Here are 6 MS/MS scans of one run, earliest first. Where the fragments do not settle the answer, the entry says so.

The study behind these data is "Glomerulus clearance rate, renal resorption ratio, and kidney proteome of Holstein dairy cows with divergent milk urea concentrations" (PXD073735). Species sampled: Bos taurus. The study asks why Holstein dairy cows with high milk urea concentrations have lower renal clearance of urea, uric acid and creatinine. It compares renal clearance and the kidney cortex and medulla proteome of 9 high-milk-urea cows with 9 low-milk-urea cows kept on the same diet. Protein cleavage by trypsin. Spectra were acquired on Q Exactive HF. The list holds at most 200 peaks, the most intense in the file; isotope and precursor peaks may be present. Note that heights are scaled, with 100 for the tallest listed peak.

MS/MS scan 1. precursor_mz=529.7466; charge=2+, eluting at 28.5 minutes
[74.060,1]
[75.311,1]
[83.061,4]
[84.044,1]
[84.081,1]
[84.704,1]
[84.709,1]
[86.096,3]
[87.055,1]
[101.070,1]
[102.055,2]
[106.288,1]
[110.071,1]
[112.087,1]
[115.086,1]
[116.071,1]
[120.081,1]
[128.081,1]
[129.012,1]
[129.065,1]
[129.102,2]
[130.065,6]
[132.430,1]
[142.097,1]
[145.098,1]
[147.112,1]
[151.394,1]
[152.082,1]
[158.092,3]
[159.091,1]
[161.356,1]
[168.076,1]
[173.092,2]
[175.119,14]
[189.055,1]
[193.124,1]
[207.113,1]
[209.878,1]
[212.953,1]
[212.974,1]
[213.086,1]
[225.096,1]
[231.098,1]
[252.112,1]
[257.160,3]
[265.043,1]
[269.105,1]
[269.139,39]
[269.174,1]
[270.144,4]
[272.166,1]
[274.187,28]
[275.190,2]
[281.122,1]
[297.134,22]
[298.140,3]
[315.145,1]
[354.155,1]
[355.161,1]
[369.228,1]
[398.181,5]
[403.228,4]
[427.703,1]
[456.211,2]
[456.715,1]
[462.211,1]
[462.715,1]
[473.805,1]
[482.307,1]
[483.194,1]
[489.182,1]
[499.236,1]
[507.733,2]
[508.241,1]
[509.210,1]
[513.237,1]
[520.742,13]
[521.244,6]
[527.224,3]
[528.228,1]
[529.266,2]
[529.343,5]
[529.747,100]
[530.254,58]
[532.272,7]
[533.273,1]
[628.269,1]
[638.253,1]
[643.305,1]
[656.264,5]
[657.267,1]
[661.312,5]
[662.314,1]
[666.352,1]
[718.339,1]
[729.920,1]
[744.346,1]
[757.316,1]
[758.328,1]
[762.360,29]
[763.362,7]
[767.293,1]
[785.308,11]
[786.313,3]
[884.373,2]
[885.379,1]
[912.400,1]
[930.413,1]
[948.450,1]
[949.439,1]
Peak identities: nothing assigned
What it could be: unknown

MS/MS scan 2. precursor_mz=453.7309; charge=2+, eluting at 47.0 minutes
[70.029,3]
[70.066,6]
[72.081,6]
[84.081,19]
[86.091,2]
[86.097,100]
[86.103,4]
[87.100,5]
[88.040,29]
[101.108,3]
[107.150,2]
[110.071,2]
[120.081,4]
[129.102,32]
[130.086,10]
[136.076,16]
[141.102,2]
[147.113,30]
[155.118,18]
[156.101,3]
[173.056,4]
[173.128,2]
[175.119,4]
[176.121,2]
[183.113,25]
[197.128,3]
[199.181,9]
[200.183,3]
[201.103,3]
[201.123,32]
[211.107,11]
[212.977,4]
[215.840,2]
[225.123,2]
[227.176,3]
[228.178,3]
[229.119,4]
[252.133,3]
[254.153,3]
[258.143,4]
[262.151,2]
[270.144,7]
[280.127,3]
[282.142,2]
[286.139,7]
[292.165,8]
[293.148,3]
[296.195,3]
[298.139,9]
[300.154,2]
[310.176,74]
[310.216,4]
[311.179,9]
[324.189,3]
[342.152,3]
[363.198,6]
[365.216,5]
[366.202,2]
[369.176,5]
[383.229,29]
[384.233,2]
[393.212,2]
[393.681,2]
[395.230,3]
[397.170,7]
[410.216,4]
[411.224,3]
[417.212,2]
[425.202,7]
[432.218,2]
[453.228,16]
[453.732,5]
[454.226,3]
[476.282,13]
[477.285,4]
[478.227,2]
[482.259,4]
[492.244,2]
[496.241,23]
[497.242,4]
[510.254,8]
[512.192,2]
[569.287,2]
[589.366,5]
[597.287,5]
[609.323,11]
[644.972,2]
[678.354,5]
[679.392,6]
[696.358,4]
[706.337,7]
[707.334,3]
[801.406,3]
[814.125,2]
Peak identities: 147.113 (y1), 310.176 (y2), 425.202 (y3), 496.241 (y4), 609.323 (y5), 696.358 (y6), 211.107 (b2), 298.139 (b3), 482.259 (b5), 597.287 (b6), 129.102 (y1-H2O), 130.086 (y1-NH3), 292.165 (y2-H2O), 293.148 (y2-NH3), 478.227 (y4-H2O), 280.127 (b3-H2O), 393.212 (b4-H2O), 70.029 (a1), 183.113 (a2), 270.144 (a3), 453.732 (prec(2+)), 173.128 (internal-IS-CO), 201.123 (internal-IS), 300.154 (internal-LAD), 84.081 (imm. K-NH3), 86.097 (imm. L/I), 88.040 (imm. D), 101.108 (imm. K), 136.076 (imm. Y), 87.100 (imm. L/I M+1), 311.179 (y2 M+1), 497.242 (y4 M+1)
What it could be:
* D[Dehydrated]ISLADYK (likely)
* DIS[Dehydrated]LADYK (long shot)
Too few site-determining ions to place the modification firmly.

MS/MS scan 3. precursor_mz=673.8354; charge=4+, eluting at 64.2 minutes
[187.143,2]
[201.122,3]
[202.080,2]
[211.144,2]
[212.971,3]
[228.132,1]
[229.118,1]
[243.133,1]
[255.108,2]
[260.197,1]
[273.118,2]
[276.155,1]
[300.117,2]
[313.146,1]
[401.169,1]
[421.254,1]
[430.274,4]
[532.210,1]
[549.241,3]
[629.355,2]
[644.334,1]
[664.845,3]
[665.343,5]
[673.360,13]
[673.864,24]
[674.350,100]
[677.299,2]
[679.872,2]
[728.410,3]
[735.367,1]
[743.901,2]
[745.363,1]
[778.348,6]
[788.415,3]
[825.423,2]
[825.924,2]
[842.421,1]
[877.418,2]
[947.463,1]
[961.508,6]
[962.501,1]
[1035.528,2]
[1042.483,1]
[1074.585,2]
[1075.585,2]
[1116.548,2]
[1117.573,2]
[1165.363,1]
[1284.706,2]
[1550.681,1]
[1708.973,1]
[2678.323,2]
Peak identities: 549.241 (y4), 677.299 (y5), 778.348 (y6), 877.418 (y7), 629.355 (b6), 728.410 (b7), 421.254 (b8(2+)), 1284.706 (b12), 532.210 (y4-NH3), 300.117 (internal-PSD), 313.146 (internal-QPS)
What it could be:
* IHHGALVLSN[Deamidated]LQPSDTMVTQC[Propionamide]EAR (likely)
* IHHGALVLSNLQ[Deamidated]PSDTMVTQC[Propionamide]EAR (long shot)

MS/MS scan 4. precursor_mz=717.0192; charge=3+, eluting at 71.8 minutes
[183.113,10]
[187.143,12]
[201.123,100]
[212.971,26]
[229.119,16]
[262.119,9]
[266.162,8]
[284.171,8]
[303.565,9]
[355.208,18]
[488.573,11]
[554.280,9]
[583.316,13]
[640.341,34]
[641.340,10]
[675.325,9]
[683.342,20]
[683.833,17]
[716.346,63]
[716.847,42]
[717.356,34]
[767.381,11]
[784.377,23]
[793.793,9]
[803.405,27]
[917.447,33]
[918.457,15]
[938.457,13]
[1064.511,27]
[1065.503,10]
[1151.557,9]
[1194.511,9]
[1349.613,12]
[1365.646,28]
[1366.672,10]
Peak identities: 284.171 (y2), 355.208 (y3), 640.341 (y6), 803.405 (y7), 917.447 (y8), 1064.511 (y9), 1365.646 (y12), 683.342 (y12(2+)), 229.119 (b2), 583.316 (b6), 784.377 (b8), 938.457 (b10), 266.162 (y2-H2O), 201.123 (a2), 262.119 (internal-FN), 641.340 (y6 M+1), 918.457 (y8 M+1)
What it could be:
* DIT[Dehydrated]GTLSNPGFFNYGVEAHK (long shot)
* DITGT[Dehydrated]LSNPGFFNYGVEAHK (long shot)
* DITGTLS[Dehydrated]NPGFFNYGVEAHK (long shot)
Too few site-determining ions to place the modification firmly.

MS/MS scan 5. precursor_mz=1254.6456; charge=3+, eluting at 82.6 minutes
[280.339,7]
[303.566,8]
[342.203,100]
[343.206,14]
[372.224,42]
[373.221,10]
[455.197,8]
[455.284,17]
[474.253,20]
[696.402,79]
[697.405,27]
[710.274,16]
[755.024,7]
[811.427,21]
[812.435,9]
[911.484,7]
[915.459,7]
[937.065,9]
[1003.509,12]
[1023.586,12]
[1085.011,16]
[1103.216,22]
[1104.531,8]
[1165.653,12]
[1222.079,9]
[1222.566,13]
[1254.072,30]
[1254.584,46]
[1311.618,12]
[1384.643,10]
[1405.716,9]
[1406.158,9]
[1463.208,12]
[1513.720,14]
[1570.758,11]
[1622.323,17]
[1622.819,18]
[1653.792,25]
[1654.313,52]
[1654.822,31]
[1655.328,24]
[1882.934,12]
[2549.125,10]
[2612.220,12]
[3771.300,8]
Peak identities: 372.224 (y3), 696.402 (y6), 811.427 (y7), 1023.586 (y9), 1165.653 (y11), 1882.934 (y17), 1463.208 (y25(2+)), 1513.720 (y26(2+)), 342.203 (b3), 455.284 (b4), 1653.792 (b14), 343.206 (b3 M+1), 697.405 (y6 M+1), 812.435 (y7 M+1)
What it could be:
* VELLPALTDN[Deamidated]YM[Oxidation]YLLIDEDTKEAAIVDPVQPQK (likely)

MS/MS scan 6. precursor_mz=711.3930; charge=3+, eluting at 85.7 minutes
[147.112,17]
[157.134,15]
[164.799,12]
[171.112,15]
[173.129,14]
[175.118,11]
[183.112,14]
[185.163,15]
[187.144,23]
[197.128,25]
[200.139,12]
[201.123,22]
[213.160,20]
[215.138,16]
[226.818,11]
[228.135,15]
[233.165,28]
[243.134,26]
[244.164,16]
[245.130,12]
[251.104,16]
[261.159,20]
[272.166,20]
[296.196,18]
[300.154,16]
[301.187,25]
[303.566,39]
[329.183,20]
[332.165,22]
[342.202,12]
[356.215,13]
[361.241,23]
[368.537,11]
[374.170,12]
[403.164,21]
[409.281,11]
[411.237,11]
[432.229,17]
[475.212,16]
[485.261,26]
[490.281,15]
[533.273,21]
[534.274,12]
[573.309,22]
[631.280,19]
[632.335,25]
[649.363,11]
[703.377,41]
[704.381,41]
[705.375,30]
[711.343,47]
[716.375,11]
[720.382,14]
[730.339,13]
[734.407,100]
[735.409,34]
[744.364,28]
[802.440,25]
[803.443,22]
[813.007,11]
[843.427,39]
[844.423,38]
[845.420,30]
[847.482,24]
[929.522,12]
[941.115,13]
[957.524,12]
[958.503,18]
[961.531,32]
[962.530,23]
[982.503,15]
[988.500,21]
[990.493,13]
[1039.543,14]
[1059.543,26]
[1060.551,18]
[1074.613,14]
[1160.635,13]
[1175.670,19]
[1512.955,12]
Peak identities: 147.112 (y1), 361.241 (y3), 490.281 (y4), 734.407 (y6), 847.482 (y7), 961.531 (y8), 1074.613 (y9), 1175.670 (y10), 403.164 (b3), 631.280 (b5), 744.364 (b6), 843.427 (b7), 1039.543 (b9-H2O), 705.375 (prec-NH3(3+)), 329.183 (internal-TLN), 342.202 (internal-LDL), 374.170 (internal-PFE), 735.409 (y6 M+1), 844.423 (b7 M+1), 845.420 (b7 M+2), 962.530 (y8 M+1)
What it could be:
* LC[Propionamide]DLDLVITLNIPFETLK at M+1 (near certain)